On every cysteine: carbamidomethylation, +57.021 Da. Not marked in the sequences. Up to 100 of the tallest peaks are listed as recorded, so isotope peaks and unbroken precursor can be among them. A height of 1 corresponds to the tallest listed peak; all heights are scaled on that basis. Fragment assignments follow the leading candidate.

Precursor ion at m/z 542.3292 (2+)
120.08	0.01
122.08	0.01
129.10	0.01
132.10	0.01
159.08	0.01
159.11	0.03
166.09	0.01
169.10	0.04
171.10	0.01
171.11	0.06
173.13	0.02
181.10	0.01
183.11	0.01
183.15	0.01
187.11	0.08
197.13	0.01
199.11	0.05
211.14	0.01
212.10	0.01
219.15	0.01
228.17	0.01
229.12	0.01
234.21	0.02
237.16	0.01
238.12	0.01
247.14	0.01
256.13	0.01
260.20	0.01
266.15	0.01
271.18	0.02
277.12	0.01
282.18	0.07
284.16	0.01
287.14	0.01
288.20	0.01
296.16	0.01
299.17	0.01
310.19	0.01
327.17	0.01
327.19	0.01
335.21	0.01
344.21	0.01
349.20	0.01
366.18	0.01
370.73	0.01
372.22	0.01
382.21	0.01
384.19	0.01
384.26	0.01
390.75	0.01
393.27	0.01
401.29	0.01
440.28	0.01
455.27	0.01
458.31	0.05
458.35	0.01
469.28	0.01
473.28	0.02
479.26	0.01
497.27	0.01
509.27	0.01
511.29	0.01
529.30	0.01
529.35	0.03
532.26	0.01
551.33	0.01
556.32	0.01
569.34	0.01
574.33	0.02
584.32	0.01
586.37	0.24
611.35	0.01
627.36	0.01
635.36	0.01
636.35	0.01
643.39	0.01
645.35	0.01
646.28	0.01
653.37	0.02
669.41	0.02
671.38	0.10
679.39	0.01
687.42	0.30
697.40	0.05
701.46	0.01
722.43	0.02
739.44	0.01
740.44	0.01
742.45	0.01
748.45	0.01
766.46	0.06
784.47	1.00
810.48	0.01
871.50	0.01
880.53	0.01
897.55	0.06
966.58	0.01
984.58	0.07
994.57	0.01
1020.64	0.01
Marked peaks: [(132.10, "y1"), (288.20, "y2"), (401.29, "y3"), (458.31, "y4"), (529.35, "y5"), (586.37, "y6"), (687.42, "y7"), (344.21, "y7²⁺"), (784.47, "y8"), (897.55, "y9"), (984.58, "y10"), (187.11, "b2"), (271.18, "y2-NH3"), (384.26, "y3-NH3"), (569.34, "y6-NH3"), (669.41, "y7-H2O"), (335.21, "y7-H2O²⁺"), (766.46, "y8-H2O"), (880.53, "y9-NH3"), (440.28, "y9-H2O²⁺"), (966.58, "y10-H2O"), (169.10, "b2-H2O"), (282.18, "b3-H2O"), (159.11, "a2"), (159.08, "internal TG"), (171.11, "internal GI"), (181.10, "internal PT-H2O"), (183.15, "internal LP-CO"), (199.11, "internal PT"), (211.14, "internal LP"), (238.12, "internal PTG-H2O"), (256.13, "internal PTG"), (287.14, "internal TGAG"), (299.17, "internal GAGI"), (327.17, "internal PTGA"), (384.19, "internal PTGAG"), (497.27, "internal PTGAGI")]
Match: VSLPTGAGIRL (secure, 99%)
Modifications: none
Chemical formula: C48H86N14O14
Calculated monoisotopic mass: 1082.6448 Da
Matched intensity: 82%
Protein match: Small ribosomal subunit protein eS4 (rps-4, Q9N3X2)
Species: Caenorhabditis elegans

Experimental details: The sample originates from Caenorhabditis elegans. Recorded for this sample: strain: syp-4::ha(ie29); gfp::cosa-1(meIs8); genotype: HA-tagged SYP-4, GFP-tagged COSA-1; material: meiotic nuclei from germline; time: young adult (48 hours after L1); medium: peptone-enriched nematode growth medium with E. coli OP50; treatment: bait: anti-HA antibody (SYP-4::HA); extract: anti-HA immunoprecipitation, in-gel digestion. The proteins underwent chymotrypsin digestion.